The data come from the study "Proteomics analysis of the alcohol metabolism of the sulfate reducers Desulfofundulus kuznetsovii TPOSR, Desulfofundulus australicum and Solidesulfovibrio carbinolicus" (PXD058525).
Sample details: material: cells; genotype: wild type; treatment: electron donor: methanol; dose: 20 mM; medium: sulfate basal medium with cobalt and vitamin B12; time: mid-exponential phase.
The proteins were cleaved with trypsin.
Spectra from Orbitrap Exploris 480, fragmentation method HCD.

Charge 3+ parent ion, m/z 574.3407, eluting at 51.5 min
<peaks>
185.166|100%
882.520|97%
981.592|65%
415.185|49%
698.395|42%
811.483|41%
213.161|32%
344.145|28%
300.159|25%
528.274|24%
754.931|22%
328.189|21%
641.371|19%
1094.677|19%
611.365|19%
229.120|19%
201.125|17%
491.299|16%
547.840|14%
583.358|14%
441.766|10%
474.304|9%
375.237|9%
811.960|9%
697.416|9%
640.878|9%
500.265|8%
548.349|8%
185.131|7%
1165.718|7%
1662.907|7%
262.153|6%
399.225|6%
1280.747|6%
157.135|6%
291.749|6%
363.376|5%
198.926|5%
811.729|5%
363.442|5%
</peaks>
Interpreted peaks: 185.166 = a2+, 882.520 = y8+, 981.592 = y9+, 415.185 = int(DLDA), 698.395 = y6+, 811.483 = y7+, 213.161 = b2+, 344.145 = int(DLD), 300.159 = int(LDA), 754.931 = y14++, 328.189 = b3+, 1094.677 = y10+, 611.365 = y5+, 229.120 = int(LD), 201.125 = int(LS), 491.299 = y9++, 547.840 = y10++, 583.358 = y11++, 441.766 = y8++, 474.304 = y4+, 375.237 = y3+, 697.416 = y13++, 640.878 = y12++, 185.131 = int(AL), 1165.718 = y11+, 262.153 = y2+, 399.225 = int(DALV), 1280.747 = y12+, 157.135 = int(AL-CO)
Likeliest peptide: VLDLDALVALSHVLSR (high, 99%)
PTMs: none | Chemical formula: C77H133N21O23 | Calculated monoisotopic mass: 1719.9883 Da | Matched intensity: 88% | Cleavages seen: 13 of 15 | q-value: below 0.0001 | Source protein: Endonuclease MutS2 (mutS2, A0A4P6HK61) | Location: 83-98 | Stretches of unproven order: V1-L2, S15-R16